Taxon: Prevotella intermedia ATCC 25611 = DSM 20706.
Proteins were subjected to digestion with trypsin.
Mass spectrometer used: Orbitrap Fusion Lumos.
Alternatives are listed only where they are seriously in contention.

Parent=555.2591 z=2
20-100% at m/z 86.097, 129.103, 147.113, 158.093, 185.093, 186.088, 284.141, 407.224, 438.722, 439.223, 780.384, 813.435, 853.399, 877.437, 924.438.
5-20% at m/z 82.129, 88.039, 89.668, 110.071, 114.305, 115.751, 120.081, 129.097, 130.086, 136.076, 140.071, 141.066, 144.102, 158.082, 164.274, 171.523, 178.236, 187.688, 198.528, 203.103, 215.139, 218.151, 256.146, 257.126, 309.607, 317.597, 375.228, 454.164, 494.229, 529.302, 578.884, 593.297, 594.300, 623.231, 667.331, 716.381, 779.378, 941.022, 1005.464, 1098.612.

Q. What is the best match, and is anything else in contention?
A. NAAGEYELDK
ID confidence: 0.99

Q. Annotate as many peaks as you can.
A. imm(L/I) (86.097); imm(D) (88.039); y1-H2O (129.103); y1-NH3 (130.086); imm(Y) (136.076); y1 (147.113); a2 (158.093); b2 (186.088); b3 (257.126); y3 (375.228); y5 (667.331); y7 (853.399); y8 (924.438)

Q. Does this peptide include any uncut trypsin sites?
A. Zero.